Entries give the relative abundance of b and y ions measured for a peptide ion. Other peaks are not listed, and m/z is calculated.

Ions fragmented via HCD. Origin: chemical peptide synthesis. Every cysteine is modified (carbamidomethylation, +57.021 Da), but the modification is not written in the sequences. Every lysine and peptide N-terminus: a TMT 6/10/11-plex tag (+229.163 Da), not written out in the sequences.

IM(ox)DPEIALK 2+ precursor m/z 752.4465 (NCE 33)
343.25   22% "b1+" / 376.28   28% "y1+" /
489.36   14% "y2+" / 490.29   4% "b2+" /
560.40   16% "y3+" / 605.32   60% "b3+" /
673.48   9% "y4+" / 802.52   2% "y5+" /
831.41   4% "b5+" / 899.58   100% "y6+" /
944.50   4% "b6+" / 1014.60   7% "y7+" /
1015.53   6% "b7+" / 1128.62   4% "b8+" /
1161.64   3% "y8+"

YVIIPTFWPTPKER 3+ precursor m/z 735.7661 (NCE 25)
175.12   27% "y1+" / 379.74   8% "y4++" /
393.23   27% "b1+" / 478.79   59% "y6++" /
492.30   22% "b2+" / 571.83   35% "y7++" /
605.39   20% "b3+" / 645.36   14% "y8++" /
718.47   73% "b4+" / 744.41   59% "y10++" /
758.47   8% "y4+" / 800.96   21% "y11++" /
857.50   31% "y12++" / 859.52   8% "y5+" /
907.03   35% "y13++" / 916.57   22% "b6+" /
956.57   100% "y6+" / 1016.09   44% "b13++" /
1063.64   41% "b7+" / 1142.65   15% "y7+" /
1249.72   17% "b8+" / 1487.82   14% "y10+"

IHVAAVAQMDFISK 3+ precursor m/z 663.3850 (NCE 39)
240.66   6% "b2++" / 290.19   23% "b3++" /
325.71   55% "b4++" / 343.25   9% "b1+" /
361.23   100% "b5++" / 362.23   4% "y4++" /
376.28   30% "y1+" / 410.77   28% "b6++" /
446.28   17% "b7++" / 463.31   72% "y2+" /
480.31   31% "b2+" / 510.31   9% "b8++" /
575.83   2% "b9++" / 576.39   29% "y3+" /
579.38   13% "b3+" / 633.35   7% "b10++" /
634.35   1% "y9++" / 650.42   17% "b4+" /
721.46   28% "b5+" / 723.46   19% "y4+" /
820.52   14% "b6+" / 838.49   17% "y5+" /
891.56   10% "b7+" / 969.53   8% "y6+" /
1019.62   3% "b8+" / 1097.59   2% "y7+"

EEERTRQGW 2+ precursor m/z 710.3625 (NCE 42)
205.10   42% "y1+" / 262.12   39% "y2+" /
359.21   71% "b1+" / 387.20   18% "b4++" /
466.74   25% "y7++" / 488.26   100% "b2+" /
515.78   34% "b6++" / 546.28   45% "y4+" /
579.81   22% "b7++" / 608.32   55% "b8++" /
647.33   53% "y5+" / 874.45   33% "b5+" /
1061.51   38% "y8+"

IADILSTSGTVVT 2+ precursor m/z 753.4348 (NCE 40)
120.07   2% "y1+" / 219.13   6% "y2+" /
343.25   10% "b1+" / 414.29   6% "b2+" /
529.32   74% "b3+" / 642.40   100% "b4+" /
755.49   65% "b5+" / 842.52   26% "b6+" /
943.57   6% "b7+" / 1030.60   3% "b8+" /
1087.62   4% "b9+" / 1188.67   2% "b10+"

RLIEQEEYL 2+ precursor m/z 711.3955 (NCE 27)
132.10   4% "y1+" / 295.17   20% "y2+" /
371.24   5% "b4++" / 386.27   3% "b1+" /
424.21   1% "y3+" / 435.27   3% "b5++" /
499.36   1% "b2+" / 499.80   19% "b6++" /
564.32   94% "b7++" / 612.44   4% "b3+" /
645.85   100% "b8++" / 681.31   3% "y5+" /
741.48   7% "b4+" / 869.54   3% "b5+" /
998.58   4% "b6+" / 1127.63   14% "b7+"